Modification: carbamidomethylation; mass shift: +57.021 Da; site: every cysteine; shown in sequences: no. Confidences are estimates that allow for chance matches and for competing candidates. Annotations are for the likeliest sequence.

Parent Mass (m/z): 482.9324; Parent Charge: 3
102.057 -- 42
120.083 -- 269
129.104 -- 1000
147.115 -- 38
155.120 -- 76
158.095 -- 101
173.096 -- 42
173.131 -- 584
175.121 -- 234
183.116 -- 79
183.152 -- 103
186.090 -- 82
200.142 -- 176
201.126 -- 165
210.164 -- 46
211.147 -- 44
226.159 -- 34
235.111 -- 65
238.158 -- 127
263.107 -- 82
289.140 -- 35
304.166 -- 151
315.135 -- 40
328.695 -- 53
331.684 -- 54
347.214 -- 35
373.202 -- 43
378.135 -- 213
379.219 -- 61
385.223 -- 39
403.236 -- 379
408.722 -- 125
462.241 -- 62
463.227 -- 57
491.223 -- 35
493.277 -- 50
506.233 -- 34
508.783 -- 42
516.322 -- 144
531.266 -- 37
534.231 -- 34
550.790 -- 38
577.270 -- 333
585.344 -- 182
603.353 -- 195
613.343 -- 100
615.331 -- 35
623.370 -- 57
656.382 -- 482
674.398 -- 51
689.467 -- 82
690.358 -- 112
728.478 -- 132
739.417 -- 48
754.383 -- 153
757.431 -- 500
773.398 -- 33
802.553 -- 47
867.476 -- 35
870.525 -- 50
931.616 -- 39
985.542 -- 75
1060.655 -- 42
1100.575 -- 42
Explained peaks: y1 +R (175.121); y2 +E (304.166); y3 +V (403.236); y4 +L (516.322); y5 +S[Dehydrated] (585.344); y6 +A (656.382); y6++ (328.695); y7 +T (757.431); y7++ (379.219); y8 +I (870.525); y9 +D (985.542); y9++ (493.277); y10 +D (1100.575); y10++ (550.790); b2 +AK (200.142); b3 +F (347.214); b4 +D (462.241); b5 +D (577.270); b5++ (289.140); b6 +I (690.358); y1-NH3 (158.095); y3-H2O (385.223); y7-H2O (739.417); b2-NH3 (183.116); b7-H2O (773.398); TA internal (173.096); FD-CO internal (235.111); FD internal (263.107); FDD internal (378.135); FDDI internal (491.223); KFDD internal (506.233); immonium E (102.057); immonium F (120.083)
Best hit: AKFDDITAS[Dehydrated]LVER, moderate / AKFDDIT[Dehydrated]ASLVER, very low
The peaks do not settle the modification site.
Species: Brochothrix thermosphacta

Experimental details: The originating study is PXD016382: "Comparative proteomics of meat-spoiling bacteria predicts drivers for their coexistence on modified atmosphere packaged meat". Conditions of this sample: material: bacterial cells; medium: meat simulation medium; time: exponential growth phase. The peptides come from proteins digested with trypsin. The peptide ions were fragmented by HCD; the mass spectrometer was Q Exactive HF-X.